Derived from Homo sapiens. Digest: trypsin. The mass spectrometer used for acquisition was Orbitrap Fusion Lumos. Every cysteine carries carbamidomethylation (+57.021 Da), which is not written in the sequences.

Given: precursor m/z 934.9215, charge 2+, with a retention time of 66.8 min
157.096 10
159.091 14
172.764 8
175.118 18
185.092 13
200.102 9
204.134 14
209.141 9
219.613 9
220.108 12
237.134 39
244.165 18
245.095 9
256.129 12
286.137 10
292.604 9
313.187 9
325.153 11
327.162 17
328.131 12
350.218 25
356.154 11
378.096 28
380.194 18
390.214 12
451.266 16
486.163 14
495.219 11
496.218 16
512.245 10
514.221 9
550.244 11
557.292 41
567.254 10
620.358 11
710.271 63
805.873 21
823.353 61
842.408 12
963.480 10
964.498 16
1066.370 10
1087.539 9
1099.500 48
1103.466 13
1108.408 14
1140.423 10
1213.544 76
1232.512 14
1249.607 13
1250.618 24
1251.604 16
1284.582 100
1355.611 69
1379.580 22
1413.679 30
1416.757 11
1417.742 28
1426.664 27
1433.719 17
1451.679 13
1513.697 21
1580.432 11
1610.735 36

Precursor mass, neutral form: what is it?
The value is 1867.828 Da, the product of (m/z − 1.00728) and 2.

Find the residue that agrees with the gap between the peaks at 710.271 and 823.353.
Subtraction gives 113.082, which matches the residue mass of leucine or isoleucine (L/I) (113.084).

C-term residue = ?
Arginine, i.e. R.

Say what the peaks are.
  175.118 y1 +R
  550.244 y4 +TNC
  710.271 y5 +C
  823.353 y6 +L
  1099.500 y8 +YL
  1213.544 y9 +N
  1284.582 y10 +A
  1355.611 y11 +A
  1426.664 y12 +A
  1513.697 y13 +S
  1610.735 y14 +P
  805.873 y14++
  356.154 b5
  514.221 b7 +SA
  496.218 b7-H2O
  567.254 b8-H2O
  157.096 internal SP-CO
  185.092 internal SP
  256.129 internal PSA
  512.245 internal PSAAAN

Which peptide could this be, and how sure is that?
GGGSPSAAANYLLCTNCR
Confidence in the match: firm, 99%
Also possible: none found
Apparently also in the isolation window: DDM(ox)IFEDCGDVPSEPK, 2+, precursor 935.38. Ions: y2 244.165, b3 378.096, y5 557.292, y10 1103.466, y11 1232.512, y12 1379.580